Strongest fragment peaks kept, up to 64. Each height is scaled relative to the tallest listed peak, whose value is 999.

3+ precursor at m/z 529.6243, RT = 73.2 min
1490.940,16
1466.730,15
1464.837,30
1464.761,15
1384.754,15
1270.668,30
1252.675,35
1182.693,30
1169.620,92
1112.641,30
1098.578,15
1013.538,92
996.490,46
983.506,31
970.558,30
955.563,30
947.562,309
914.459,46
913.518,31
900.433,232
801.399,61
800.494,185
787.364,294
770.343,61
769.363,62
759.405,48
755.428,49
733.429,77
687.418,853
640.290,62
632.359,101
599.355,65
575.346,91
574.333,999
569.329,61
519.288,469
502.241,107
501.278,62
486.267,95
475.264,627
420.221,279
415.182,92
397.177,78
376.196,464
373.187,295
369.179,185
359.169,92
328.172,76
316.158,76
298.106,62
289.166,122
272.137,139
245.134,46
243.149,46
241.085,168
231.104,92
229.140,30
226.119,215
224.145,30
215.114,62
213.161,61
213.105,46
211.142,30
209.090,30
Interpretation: EEGVPQFLIVVSGGR (99%)
Modified residues: none; Bonds covered: 8 of 14; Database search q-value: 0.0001; Neutral mass: 1585.851 Da; Order taken from the database: E1-V4, P5-Q6, G13-R15
Peak assignments:
* 213.16 = internal IV
* 215.11 = y2-17
* 226.12 = internal PQ
* 241.09 = b2-18
* 272.14 = y3-17
* 289.17 = y3
* 298.11 = b3-18
* 359.17 = y4-17
* 373.19 = internal PQF
* 376.20 = y4
* 397.18 = b4-18
* 415.18 = b4
* 475.26 = y5
* 574.33 = y6
* 599.36 = internal PQFLI
* 640.29 = b6
* 687.42 = y7
* 769.36 = b7-18
* 770.34 = b7-17
* 787.36 = b7
* 800.49 = y8
* 900.43 = b8
* 947.56 = y9
* 996.49 = b9-17
* 1013.54 = b9

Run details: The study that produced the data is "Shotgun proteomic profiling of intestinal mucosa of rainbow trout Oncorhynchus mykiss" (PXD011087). Species of origin: Oncorhynchus mykiss. Conditions of this sample: material: posterior intestinal mucosa; treatment: mock exposure (sterile tryptic soya broth); time: 3 days post exposure; extract: FASP tryptic digest. The digesting enzyme was trypsin. Instrument: TripleTOF 5600.